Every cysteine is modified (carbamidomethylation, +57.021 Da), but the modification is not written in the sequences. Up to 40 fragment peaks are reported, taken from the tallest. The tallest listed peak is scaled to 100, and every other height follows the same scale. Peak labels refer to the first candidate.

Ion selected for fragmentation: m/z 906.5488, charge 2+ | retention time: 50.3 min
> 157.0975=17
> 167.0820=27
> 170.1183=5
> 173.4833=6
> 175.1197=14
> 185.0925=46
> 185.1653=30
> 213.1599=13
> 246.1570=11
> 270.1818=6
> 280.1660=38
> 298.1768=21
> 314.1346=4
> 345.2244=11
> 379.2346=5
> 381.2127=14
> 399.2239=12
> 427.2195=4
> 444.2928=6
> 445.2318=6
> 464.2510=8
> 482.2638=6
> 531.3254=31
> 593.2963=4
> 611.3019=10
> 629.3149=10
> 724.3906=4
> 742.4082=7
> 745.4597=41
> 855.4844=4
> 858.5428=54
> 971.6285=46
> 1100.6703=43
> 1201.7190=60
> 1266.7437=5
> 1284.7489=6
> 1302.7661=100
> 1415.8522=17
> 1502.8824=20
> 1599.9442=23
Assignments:
175.1197 y1 +R
246.1570 y2 +A
345.2244 y3 +V
444.2928 y4 +V
531.3254 y5 +S
745.4597 y6 +K[hydroxyisobutyryl]
858.5428 y7 +L
971.6285 y8 +I
1100.6703 y9 +E
1201.7190 y10 +T
1302.7661 y11 +T
1415.8522 y12 +I
1502.8824 y13 +S
1599.9442 y14 +P
213.1599 b2 +VL
1284.7489 y11-H2O
379.2346 b4-H2O
185.1653 a2
157.0975 internal PS-CO
167.0820 internal PS-H2O
185.0925 internal PS
270.1818 internal VVA
280.1660 internal LPS-H2O
298.1768 internal LPS
399.2239 internal PSIT
445.2318 internal ITTE
629.3149 internal PSITTE
Call: VLPSITTEILK[hydroxyisobutyryl]SVVAR
Estimated confidence: high
Modifications: hydroxyisobutyrylation on K11
Error: +3.4 ppm
Matched intensity: 90%
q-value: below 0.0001
Measured neutral mass: 1811.083 Da
Order not fixed by the main ion series: V1-L2

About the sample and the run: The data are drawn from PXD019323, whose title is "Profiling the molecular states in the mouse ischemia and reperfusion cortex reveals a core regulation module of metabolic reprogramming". Organism: Mus musculus. The digest was prepared with trypsin. Tandem mass spectra were obtained on Q Exactive Plus by means of HCD fragmentation.